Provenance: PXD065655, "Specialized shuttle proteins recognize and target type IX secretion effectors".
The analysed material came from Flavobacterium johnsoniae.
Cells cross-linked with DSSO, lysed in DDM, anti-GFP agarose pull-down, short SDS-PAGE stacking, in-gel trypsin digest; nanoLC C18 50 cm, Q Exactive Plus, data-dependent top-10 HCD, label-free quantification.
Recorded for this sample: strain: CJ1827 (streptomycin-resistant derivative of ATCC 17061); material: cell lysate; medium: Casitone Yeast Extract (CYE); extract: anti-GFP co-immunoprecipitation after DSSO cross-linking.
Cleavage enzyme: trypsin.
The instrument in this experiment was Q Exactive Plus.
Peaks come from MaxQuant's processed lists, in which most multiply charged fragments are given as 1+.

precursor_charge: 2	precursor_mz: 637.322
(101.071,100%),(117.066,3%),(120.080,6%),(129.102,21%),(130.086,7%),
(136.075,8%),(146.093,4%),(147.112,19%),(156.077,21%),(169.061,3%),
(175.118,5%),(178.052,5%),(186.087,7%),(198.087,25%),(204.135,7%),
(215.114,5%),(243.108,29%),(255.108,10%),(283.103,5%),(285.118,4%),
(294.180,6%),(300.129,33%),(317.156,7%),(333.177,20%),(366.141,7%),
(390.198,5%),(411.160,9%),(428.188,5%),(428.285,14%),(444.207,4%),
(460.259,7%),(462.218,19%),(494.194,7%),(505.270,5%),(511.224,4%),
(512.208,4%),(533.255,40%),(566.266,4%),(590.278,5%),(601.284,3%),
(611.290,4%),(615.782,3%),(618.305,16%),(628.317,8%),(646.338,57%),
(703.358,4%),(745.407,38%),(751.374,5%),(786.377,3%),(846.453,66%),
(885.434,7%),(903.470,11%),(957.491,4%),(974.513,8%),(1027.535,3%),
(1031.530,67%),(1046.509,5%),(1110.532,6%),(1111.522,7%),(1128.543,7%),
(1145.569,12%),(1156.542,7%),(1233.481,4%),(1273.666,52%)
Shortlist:
- [+57.0215]-ANGQTVLAEGEK 75%
Measured neutral mass: 1272.629 Da
Fragment ions: 101.07 a1 | 1031.53 y10 | 846.45 y8 | 646.34 y6 | 533.26 y5 | 745.41 y7 | 300.13 b3 | 243.11 b2 | 129.10 y1-H2O | 333.18 y3 | 147.11 y1 | 462.22 y4 | 1145.57 y11 | 411.16 b4-NH3 | 974.51 y9 | 1128.54 y11-NH3 | 186.09 int(GQ) | 130.09 y1-NH3 | 283.10 b3-NH3 | 215.11 a2 | 428.19 b4 | 444.21 y4-H2O | 512.21 b5-NH3 | 511.22 b5-H2O | 957.49 y9-NH3